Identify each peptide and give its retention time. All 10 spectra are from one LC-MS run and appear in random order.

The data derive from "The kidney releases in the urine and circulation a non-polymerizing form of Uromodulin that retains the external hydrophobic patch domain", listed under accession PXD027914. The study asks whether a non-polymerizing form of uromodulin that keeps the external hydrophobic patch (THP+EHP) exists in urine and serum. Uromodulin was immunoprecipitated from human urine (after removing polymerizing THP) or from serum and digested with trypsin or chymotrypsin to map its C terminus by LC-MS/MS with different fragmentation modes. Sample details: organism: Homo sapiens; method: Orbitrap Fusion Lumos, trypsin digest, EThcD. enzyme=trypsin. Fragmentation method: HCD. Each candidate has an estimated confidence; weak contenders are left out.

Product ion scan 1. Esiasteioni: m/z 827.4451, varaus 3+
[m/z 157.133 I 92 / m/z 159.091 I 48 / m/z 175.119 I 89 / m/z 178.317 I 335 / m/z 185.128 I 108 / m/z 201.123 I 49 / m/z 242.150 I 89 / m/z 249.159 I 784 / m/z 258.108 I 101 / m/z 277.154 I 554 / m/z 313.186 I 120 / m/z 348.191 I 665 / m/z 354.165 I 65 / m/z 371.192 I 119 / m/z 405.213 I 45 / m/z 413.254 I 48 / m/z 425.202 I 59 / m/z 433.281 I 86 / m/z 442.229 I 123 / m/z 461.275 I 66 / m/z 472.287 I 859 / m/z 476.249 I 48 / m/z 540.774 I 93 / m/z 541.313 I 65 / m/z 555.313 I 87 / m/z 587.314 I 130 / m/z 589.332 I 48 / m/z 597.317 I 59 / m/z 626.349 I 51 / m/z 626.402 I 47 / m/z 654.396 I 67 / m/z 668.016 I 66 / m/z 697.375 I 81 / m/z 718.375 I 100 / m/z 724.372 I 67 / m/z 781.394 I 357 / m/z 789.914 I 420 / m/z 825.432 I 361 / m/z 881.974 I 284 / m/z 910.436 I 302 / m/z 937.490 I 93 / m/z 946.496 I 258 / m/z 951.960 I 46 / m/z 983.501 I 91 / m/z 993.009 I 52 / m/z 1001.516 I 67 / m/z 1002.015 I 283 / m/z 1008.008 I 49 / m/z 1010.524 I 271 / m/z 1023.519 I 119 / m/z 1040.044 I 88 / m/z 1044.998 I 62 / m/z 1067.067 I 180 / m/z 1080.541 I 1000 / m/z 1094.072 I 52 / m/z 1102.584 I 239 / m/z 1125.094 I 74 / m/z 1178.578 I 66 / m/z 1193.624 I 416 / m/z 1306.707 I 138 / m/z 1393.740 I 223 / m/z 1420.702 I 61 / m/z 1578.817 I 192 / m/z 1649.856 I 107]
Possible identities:
  YIALQELAGQSLIGLEGHDPLSR (confidence 99%)
Labelled peaks:
1080.54	y10
472.29	y4
249.16	a2
348.19	b3
277.15	b2
789.91	y15 2+
1193.62	y11
825.43	y16 2+
781.39	y7
910.44	y8
881.97	y17 2+
1002.02	y19-NH3 2+
1010.52	y19 2+
946.50	y18 2+
1102.58	y21 2+
1393.74	y13
1578.82	y15
1067.07	y20 2+
1306.71	y12
587.31	y5
442.23	int. ALQE
313.19	int. ALQ
1023.52	y9
371.19	int. LQE
185.13	int. IA
1649.86	y16
258.11	int. QE
718.38	b6
540.77	y10 2+
937.49	y18-H2O 2+
157.13	int. IA-CO
175.12	y1
242.15	int. LQ
433.28	a4
697.38	y13 2+
724.37	y6
1001.52	y19-H2O 2+
461.28	b4
597.32	y11 2+
1094.07	y21-NH3 2+
201.12	int. SL
589.33	b5
RT: 144.2 min

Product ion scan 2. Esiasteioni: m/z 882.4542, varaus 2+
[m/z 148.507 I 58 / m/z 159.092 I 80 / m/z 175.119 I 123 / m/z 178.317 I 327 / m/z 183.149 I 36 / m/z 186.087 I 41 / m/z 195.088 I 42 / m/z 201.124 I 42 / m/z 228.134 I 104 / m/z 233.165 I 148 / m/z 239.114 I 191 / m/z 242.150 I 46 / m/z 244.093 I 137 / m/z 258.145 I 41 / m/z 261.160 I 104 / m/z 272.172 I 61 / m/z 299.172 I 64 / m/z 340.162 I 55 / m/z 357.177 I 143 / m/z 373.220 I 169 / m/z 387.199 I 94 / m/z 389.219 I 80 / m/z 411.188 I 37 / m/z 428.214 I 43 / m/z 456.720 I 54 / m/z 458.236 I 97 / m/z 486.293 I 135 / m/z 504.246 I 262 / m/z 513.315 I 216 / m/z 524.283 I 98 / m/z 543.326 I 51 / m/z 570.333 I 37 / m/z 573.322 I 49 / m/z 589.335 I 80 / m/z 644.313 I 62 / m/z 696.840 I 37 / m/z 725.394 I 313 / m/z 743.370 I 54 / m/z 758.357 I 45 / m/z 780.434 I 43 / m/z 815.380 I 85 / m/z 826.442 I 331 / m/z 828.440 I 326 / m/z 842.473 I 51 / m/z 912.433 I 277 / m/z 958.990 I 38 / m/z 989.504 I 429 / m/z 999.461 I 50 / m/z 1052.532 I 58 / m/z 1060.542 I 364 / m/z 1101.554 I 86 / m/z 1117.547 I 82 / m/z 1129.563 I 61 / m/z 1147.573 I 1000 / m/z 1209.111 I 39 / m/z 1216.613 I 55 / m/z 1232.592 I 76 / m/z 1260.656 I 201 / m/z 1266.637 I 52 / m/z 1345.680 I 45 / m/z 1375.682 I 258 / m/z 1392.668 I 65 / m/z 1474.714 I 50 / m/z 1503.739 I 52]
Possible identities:
  FLQDISAYTPDAGLPR (confidence 99%)
Labelled peaks:
1147.57	y11
989.50	y9
1060.54	y10
826.44	y8
725.39	y7
504.25	b4
1375.68	y13
513.32	y5
1260.66	y12
233.17	a2
357.18	int. LQD
244.09	int. QD
175.12	y1
261.16	b2
389.22	b3
272.17	y2
1129.56	y11-H2O
743.37	y14-H2O 2+
1503.74	y14
1474.71	b14-H2O
242.15	int. LQ
201.12	int. IS
Apparently also in the isolation window: INAELSTAEIKELMTNQNASPELK (3+, m/z 882.12): b2 228.13, b3 299.17, b4 428.21, y4 486.29, y5 573.32, y10 1101.55, y11 1232.59, y12 1345.68
RT: 114.0 min

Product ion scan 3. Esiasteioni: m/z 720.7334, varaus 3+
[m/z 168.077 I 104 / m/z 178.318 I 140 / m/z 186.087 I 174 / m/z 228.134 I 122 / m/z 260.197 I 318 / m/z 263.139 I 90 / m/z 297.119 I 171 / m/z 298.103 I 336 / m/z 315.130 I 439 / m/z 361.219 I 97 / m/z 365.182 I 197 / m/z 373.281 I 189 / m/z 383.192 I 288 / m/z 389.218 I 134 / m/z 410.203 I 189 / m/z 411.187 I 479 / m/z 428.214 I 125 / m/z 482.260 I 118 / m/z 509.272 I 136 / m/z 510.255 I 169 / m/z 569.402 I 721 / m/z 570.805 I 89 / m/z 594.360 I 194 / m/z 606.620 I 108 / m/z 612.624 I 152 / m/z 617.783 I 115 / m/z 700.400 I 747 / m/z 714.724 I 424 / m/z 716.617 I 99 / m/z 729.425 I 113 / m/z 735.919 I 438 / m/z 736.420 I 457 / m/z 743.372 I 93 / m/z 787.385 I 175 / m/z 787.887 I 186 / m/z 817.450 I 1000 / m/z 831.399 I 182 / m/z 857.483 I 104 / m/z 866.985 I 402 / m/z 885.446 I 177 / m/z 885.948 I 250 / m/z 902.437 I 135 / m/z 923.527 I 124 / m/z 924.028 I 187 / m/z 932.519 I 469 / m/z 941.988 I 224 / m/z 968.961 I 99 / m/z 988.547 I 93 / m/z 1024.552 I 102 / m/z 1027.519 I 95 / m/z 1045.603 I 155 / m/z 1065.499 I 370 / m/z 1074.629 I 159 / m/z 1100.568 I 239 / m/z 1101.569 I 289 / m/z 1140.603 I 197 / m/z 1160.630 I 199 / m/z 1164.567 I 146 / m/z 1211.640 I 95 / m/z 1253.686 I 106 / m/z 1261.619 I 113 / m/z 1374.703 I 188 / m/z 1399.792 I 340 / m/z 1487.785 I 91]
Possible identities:
  QGELVYAPDIYARDPVLIK (confidence 90%)
Labelled peaks:
817.45	y14 2+
700.40	y12 2+
569.40	y5
411.19	b4-NH3
736.42	y13 2+ isotope
315.13	b3
735.92	y13 2+
714.72	prec-H2O 3+
866.99	y15 2+
1399.79	y12
298.10	b3-NH3
260.20	y2
885.95	b16-H2O 2+ isotope
941.99	b17-H2O 2+
594.36	y10 2+
373.28	y3
410.20	b4-H2O
924.03	y16 2+ isotope
787.89	b14-H2O 2+ isotope
885.45	b16-H2O 2+
787.39	b14-H2O 2+
186.09	b2
297.12	b3-H2O
510.26	b5-NH3
1074.63	y9
509.27	b5-H2O
428.21	b4
923.53	y16 2+
168.08	b2-H2O
743.37	b7-H2O
263.14	int. VY
Apparently also in the isolation window: HGWQSTHTAVEVLHHDLPFLVDSVR (4+, m/z 720.87): y3 361.22, y8 932.52, y9 1045.60, y10 1160.63
RT: 109.5 min

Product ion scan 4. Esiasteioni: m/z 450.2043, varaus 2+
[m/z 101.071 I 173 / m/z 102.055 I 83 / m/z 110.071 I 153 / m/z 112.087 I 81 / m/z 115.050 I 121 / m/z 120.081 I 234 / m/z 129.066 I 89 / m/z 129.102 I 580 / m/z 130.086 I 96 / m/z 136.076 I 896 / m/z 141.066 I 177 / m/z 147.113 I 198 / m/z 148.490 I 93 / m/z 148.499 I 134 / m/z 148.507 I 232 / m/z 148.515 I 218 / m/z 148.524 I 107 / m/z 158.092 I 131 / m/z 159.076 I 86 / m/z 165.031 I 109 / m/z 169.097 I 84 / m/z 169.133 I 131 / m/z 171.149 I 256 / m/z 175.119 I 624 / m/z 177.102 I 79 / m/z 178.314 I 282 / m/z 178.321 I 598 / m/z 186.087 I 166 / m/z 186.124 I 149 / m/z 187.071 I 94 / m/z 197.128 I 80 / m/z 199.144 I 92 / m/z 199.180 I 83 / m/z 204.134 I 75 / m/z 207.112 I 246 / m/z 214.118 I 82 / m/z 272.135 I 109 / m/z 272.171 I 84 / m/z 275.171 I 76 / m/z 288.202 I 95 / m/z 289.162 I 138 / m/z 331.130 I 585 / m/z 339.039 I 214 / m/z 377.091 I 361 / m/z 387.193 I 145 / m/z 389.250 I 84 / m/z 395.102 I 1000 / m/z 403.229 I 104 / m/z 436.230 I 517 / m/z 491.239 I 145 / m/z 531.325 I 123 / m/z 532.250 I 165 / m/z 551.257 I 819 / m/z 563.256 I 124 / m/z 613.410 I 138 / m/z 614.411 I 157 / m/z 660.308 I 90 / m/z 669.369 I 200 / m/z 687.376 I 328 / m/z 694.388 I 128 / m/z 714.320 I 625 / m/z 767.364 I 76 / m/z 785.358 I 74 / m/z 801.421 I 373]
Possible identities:
  GGAYDFNR (confidence 99%)
Labelled peaks:
136.08	Y immonium
551.26	y4
714.32	y5
175.12	y1
436.23	y3
120.08	F immonium
186.09	b3
289.16	y2
158.09	a3
115.05	b2
272.14	y2-NH3
112.09	R-NH3 immonium
785.36	y6
RT: 22.8 min

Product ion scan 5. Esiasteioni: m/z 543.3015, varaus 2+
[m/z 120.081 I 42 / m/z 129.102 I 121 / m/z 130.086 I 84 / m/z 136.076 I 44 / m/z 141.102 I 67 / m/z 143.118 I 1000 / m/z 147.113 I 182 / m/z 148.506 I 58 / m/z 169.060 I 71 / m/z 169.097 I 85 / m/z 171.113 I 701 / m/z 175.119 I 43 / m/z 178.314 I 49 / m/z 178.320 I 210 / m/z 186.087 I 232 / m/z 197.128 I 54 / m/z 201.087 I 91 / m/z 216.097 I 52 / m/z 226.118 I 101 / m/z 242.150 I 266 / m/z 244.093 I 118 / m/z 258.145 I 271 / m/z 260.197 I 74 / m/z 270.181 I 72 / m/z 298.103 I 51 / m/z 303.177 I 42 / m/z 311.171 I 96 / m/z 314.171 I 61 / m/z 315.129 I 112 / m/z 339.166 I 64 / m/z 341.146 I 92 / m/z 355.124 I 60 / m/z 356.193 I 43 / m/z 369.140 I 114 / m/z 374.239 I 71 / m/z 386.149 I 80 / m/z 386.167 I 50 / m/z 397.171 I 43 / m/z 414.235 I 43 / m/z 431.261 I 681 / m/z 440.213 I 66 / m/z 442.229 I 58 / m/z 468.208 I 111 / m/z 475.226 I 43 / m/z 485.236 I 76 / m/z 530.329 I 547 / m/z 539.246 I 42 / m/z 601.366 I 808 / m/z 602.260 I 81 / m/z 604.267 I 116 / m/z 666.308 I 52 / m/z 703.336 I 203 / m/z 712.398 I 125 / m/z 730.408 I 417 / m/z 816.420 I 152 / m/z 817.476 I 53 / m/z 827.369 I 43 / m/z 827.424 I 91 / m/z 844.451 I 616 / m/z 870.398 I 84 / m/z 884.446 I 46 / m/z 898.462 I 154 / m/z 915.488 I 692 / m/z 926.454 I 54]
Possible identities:
  GLANEAVGNIK (confidence 99%)
Labelled peaks:
143.12	a2
601.37	y6
171.11	b2
915.49	y9
431.26	y4
844.45	y8
530.33	y5
730.41	y7
242.15	b3
186.09	int. AN
147.11	y1
898.46	y9-NH3
712.40	y7-H2O
129.10	y1-H2O
244.09	int. NE
315.13	int. ANE
468.21	b5-NH3
827.42	y8-NH3
201.09	int. EA
130.09	y1-NH3
485.24	b5
260.20	y2
374.24	y3
339.17	b4-NH3
216.10	int. NE-CO
386.17	int. ANEA
356.19	b4
414.24	y4-NH3
539.25	b6-NH3
RT: 41.2 min

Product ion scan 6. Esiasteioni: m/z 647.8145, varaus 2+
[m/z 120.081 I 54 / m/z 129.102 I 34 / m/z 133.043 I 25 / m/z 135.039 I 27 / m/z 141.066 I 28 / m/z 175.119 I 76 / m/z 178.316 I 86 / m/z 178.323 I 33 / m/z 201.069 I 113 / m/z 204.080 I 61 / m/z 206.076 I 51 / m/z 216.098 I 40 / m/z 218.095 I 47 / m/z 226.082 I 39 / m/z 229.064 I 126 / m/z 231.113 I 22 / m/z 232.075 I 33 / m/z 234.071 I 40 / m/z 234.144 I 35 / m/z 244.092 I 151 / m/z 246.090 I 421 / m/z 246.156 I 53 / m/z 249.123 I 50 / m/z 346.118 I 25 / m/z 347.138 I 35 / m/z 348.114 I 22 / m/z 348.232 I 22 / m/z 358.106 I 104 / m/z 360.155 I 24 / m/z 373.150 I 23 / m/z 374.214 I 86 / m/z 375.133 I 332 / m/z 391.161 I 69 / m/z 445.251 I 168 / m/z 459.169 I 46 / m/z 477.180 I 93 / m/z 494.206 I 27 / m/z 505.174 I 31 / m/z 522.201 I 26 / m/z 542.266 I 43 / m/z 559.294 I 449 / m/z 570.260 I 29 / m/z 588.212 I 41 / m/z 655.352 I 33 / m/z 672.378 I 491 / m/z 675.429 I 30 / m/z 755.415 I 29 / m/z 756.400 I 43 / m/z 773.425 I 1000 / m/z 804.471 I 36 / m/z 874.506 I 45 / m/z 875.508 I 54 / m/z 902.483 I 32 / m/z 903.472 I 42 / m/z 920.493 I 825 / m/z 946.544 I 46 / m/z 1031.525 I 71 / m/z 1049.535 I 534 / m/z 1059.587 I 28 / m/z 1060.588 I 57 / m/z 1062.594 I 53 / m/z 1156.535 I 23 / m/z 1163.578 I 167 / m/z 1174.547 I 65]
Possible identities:
  MNEFTLNAQAR (confidence 99%)
Labelled peaks:
773.43	y7
920.49	y8
1049.54	y9
672.38	y6
559.29	y5
246.09	b2
375.13	b3
445.25	y4
1163.58	y10
244.09	int. NE
229.06	b2-NH3
358.11	b3-NH3
374.21	y3
175.12	y1
1031.53	y9-H2O
391.16	int. NEF
120.08	F immonium
246.16	y2
249.12	int. FT
218.10	a2
756.40	y7-NH3
542.27	y5-NH3
903.47	y8-NH3
216.10	int. NE-CO
226.08	int. NE-H2O
347.14	a3
655.35	y6-NH3
902.48	y8-H2O
505.17	b4-NH3
755.42	y7-H2O
494.21	a4
522.20	b4
373.15	int. NEF-H2O
231.11	int. FT-H2O
RT: 53.2 min

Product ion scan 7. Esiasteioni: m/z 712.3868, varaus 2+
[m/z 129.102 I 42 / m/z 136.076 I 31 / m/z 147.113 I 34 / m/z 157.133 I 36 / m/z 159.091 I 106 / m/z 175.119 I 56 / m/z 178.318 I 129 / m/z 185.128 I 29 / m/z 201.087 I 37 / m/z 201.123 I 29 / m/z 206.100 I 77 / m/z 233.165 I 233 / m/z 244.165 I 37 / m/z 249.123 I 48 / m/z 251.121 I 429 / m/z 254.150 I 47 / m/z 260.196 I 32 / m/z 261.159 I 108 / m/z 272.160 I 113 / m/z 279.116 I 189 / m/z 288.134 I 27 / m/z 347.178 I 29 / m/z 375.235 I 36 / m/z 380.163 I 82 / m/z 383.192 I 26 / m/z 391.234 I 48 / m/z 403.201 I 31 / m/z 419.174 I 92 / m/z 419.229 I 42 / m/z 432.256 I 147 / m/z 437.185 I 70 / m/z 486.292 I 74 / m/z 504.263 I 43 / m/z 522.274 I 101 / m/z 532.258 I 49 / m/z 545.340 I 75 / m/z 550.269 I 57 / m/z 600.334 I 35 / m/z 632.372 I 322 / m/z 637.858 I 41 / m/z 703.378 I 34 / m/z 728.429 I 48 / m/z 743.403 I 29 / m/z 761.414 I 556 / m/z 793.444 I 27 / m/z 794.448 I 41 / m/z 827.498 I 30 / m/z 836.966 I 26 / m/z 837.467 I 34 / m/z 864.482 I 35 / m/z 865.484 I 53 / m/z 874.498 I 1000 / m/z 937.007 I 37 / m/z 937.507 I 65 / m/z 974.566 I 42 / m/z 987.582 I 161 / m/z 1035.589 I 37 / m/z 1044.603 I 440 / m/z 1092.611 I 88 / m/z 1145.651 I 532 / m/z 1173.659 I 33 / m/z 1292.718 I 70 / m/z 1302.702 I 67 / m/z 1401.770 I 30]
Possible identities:
  MFTGIIESIGSIR (confidence 99%)
Labelled peaks:
874.50	y8
761.41	y7
1145.65	y11
1044.60	y10
251.12	a2
632.37	y6
279.12	b2
987.58	y9
432.26	y4
272.16	int. TGI
522.27	a5
419.17	b4-H2O
380.16	b3
545.34	y5
1292.72	y12
437.19	b4
550.27	b5
175.12	y1
532.26	b5-H2O
249.12	int. FT
254.15	int. TGI-H2O
419.23	int. FTGI
637.86	y12-H2O 2+
375.24	y3
703.38	prec-H2O 2+
201.12	int. SI
743.40	y7-H2O
RT: 125.1 min

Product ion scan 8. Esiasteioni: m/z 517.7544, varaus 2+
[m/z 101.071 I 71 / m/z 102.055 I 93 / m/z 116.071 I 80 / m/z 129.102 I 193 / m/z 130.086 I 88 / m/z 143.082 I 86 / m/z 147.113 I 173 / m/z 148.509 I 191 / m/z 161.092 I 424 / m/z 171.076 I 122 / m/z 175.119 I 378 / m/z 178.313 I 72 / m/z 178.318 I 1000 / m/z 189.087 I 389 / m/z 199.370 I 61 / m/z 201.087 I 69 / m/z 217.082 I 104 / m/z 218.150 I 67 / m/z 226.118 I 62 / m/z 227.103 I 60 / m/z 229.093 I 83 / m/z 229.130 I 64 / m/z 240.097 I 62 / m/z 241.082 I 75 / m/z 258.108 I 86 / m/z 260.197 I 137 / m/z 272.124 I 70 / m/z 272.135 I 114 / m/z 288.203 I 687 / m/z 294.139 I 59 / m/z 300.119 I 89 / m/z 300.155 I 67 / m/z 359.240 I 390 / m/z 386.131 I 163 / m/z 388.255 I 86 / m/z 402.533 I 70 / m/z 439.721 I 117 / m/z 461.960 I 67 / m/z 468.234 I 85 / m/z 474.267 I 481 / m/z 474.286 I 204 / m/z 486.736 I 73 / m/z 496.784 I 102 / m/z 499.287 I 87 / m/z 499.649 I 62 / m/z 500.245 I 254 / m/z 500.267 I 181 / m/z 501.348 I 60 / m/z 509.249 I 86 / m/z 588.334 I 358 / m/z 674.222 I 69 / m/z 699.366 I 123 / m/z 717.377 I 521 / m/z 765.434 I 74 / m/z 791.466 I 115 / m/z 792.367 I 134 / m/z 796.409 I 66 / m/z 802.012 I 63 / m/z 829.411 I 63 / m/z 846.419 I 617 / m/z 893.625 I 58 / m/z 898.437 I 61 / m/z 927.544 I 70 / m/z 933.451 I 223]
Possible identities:
  TSEEAEQLK (confidence 99%)
Labelled peaks:
846.42	y7
717.38	y6
161.09	a2
189.09	b2
588.33	y5
933.45	y8
129.10	y1-H2O
500.27	y4-NH3
147.11	y1
260.20	y2
699.37	y6-H2O
171.08	b2-H2O
102.06	E immonium
300.12	b3-H2O
130.09	y1-NH3
499.29	y4-H2O
388.26	y3
101.07	Q immonium
RT: 10.4 min

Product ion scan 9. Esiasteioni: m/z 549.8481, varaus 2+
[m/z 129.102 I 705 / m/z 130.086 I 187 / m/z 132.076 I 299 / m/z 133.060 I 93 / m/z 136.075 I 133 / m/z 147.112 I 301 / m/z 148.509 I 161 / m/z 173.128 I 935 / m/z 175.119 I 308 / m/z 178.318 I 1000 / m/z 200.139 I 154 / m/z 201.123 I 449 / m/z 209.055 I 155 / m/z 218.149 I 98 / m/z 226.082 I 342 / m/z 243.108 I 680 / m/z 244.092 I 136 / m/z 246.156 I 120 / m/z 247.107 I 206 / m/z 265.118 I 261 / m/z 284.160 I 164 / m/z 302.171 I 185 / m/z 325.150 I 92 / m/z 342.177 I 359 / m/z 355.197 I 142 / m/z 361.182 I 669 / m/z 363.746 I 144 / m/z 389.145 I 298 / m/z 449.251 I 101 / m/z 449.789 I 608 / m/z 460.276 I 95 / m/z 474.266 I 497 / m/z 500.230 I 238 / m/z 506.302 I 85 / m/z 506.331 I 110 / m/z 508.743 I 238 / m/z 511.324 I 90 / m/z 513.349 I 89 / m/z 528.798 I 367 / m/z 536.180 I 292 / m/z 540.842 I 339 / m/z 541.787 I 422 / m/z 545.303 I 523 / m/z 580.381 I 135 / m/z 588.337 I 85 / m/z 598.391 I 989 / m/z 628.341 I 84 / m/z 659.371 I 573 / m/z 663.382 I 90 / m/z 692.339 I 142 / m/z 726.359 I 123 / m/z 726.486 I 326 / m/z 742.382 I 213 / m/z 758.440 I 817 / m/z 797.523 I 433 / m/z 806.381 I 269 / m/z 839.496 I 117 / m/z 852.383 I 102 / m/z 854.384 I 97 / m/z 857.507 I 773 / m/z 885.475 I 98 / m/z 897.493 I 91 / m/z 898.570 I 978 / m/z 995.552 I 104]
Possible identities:
  SLTAKPLAGLK (confidence 99%)
Labelled peaks:
598.39	y6
898.57	y9
173.13	a2
129.10	y1-H2O
449.79	y9 2+
201.12	b2
797.52	y8
540.84	prec-H2O 2+
726.49	y7
147.11	y1
130.09	y1-NH3
302.17	b3
284.16	b3-H2O
363.75	y7 2+
355.20	b4-H2O
839.50	b9
506.33	y10 2+
Apparently also in the isolation window: NQVVAQLEAK (2+, m/z 550.31): y2 218.15, b2 243.11, b3 342.18, y4 460.28, y5 588.34, y6 659.37, y7 758.44, y8 857.51
RT: 34.8 min

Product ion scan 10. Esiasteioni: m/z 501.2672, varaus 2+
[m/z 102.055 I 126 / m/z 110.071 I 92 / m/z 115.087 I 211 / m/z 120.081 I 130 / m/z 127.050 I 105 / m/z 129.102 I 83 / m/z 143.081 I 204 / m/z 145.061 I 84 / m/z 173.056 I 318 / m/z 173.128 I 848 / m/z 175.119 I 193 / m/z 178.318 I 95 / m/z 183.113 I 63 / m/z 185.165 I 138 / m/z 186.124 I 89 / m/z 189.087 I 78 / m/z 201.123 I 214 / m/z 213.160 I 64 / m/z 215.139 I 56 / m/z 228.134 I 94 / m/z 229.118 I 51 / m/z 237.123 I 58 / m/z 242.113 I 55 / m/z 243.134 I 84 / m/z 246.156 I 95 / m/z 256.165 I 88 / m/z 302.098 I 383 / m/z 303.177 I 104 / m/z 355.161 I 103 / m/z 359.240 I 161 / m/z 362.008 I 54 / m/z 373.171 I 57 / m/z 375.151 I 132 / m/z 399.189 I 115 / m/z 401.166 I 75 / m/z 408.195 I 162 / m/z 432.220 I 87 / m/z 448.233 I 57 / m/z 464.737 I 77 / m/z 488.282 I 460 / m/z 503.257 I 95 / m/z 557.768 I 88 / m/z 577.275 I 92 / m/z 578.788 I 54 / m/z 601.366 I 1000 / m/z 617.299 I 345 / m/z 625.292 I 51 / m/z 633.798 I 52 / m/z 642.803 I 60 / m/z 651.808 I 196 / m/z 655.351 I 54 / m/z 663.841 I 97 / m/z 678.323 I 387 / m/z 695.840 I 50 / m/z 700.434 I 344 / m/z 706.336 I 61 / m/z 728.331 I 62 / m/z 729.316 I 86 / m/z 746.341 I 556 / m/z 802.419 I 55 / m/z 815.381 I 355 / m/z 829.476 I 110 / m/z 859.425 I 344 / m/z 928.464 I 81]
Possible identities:
  GDEVIELAR (confidence 99%)
Labelled peaks:
601.37	y5
488.28	y4
302.10	b3
700.43	y6
173.06	b2
175.12	y1
359.24	y3
102.06	E immonium
829.48	y7
246.16	y2
145.06	a2
401.17	b4
373.17	a4
RT: 51.6 min